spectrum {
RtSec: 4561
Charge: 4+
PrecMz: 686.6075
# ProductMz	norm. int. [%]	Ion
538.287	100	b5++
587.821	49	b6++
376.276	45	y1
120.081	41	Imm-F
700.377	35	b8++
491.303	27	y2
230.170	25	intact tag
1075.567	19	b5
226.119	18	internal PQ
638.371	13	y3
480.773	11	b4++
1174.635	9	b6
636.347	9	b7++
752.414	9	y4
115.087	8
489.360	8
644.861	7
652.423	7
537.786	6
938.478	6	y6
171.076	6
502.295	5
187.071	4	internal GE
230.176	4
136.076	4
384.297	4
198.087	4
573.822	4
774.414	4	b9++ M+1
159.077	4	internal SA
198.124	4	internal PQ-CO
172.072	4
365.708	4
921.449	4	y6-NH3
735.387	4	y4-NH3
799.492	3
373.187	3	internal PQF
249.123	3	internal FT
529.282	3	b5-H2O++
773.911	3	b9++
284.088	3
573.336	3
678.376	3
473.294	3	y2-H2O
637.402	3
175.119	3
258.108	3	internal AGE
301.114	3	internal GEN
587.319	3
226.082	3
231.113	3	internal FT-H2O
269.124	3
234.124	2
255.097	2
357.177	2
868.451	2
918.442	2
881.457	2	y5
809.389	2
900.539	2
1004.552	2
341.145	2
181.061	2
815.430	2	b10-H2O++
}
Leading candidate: (tmt)-EK(tmt)EDDVPQFTSAGENFDK(tmt)
Estimated probability: 0.99
Modifications: a TMT 6/10/11-plex tag on the N-terminus, a TMT 6/10/11-plex tag on K2 and a TMT 6/10/11-plex tag on K18
Chemical formula: C112[13C]12H190N25[15N]3O41
Calculated monoisotopic mass: 2742.3957 Da
Precursor error: +1.9 ppm
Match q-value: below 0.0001

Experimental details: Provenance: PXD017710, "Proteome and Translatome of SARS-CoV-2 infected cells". Source species: Homo sapiens. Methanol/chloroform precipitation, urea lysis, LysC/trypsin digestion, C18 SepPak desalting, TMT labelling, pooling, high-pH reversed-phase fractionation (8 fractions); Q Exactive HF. Sample details: run type: fraction series; material: cells; fraction: 2. enzyme=trypsin. Instrument and fragmentation method: Q Exactive HF, HCD.